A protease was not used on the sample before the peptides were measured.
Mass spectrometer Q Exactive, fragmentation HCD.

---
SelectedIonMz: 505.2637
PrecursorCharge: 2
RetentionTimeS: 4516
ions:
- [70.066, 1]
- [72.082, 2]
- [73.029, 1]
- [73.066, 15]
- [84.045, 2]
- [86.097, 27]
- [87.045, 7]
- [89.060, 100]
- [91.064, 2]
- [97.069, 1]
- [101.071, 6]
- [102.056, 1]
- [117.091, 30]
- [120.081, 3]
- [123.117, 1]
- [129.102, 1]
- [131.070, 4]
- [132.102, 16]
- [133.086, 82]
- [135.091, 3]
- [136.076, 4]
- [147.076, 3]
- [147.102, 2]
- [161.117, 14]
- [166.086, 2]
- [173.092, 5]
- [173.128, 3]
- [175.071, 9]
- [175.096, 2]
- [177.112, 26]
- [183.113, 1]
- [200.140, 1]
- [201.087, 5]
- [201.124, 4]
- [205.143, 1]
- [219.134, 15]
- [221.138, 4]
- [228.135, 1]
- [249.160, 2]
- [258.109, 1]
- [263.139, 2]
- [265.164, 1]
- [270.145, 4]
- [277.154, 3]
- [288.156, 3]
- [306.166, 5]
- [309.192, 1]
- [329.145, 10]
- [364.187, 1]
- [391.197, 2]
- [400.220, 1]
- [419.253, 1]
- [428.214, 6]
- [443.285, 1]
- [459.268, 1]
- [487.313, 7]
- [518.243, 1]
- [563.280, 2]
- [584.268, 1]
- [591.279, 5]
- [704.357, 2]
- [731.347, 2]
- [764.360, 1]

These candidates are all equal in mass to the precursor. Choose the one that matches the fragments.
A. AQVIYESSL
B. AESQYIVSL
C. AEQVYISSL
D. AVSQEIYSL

Best fit: C

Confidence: near certain, 99%
Identified fragments:
* 132.102 = y1
* 219.134 = y2
* 306.166 = y3
* 419.253 = y4
* 201.087 = b2
* 329.145 = b3
* 428.214 = b4
* 591.279 = b5
* 704.357 = b6
* 201.124 = y2-H2O
* 288.156 = y3-H2O
* 173.092 = a2
* 400.220 = a4
* 563.280 = a5
* 364.187 = YIS internal
* 391.197 = QVY internal
* 72.082 = imm(V)
* 84.045 = imm(E-H2O)
* 86.097 = imm(L/I)
* 101.071 = imm(Q)
* 102.056 = imm(E)
* 136.076 = imm(Y)